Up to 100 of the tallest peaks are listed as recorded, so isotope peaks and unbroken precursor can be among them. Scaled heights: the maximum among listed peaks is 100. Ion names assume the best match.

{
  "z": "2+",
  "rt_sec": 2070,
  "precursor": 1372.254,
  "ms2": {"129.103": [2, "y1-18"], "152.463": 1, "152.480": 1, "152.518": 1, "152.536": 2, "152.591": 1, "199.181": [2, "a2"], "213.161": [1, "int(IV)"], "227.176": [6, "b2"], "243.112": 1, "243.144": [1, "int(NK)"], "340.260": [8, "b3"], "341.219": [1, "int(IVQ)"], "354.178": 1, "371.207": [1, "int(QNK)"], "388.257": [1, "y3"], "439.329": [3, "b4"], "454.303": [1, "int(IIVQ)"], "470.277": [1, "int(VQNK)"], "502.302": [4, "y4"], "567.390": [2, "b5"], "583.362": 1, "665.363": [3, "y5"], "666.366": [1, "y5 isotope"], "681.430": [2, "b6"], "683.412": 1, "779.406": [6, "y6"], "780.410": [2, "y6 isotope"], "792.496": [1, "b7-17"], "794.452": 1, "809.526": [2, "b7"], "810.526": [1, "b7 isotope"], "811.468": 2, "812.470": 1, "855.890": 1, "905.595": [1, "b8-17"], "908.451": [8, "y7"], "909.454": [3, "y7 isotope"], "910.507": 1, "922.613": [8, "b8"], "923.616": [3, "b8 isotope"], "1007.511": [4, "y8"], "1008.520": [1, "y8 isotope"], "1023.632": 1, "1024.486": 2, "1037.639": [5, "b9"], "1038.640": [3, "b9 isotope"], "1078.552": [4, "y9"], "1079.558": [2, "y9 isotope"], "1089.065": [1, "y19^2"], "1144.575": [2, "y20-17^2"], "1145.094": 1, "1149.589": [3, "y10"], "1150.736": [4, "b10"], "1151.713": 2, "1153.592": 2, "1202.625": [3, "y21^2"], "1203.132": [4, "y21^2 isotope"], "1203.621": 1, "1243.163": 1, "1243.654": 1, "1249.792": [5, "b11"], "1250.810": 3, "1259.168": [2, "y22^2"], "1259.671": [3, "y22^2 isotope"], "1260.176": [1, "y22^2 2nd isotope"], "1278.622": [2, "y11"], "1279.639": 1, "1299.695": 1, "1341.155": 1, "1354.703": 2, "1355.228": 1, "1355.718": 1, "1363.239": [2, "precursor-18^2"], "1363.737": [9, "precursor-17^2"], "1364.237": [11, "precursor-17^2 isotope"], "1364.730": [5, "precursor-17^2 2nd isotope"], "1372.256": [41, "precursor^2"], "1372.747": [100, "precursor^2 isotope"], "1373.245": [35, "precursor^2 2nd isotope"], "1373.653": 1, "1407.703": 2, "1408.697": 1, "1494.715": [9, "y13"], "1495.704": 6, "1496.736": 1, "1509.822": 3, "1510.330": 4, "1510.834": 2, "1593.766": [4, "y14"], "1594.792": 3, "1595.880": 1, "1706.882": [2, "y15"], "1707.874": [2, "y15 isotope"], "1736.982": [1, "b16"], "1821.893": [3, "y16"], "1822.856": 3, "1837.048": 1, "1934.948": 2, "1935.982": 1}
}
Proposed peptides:
1. IIIVQNKIDLVSEEAAVENYNQIK (confidence 99%)
Monoisotopic mass: 2742.4804 Da | Backbone bonds with an ion: 19 of 23 | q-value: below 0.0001 | Protein's organism: Methanococcus maripaludis | Residues whose order the peaks leave open: S12-E13, Q22-K24

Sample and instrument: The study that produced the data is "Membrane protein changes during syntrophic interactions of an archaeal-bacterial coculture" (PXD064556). Species in the dataset: Nitratidesulfovibrio vulgaris str. Hildenborough and Methanococcus maripaludis S2. Recorded for this sample: treatment: monoculture; material: whole cells; medium: CCMA medium, anaerobic, 37 °C; time: stationary phase. Protease for the digest: trypsin. The measurements used Orbitrap Exploris 480 as the mass spectrometer and HCD for fragmentation.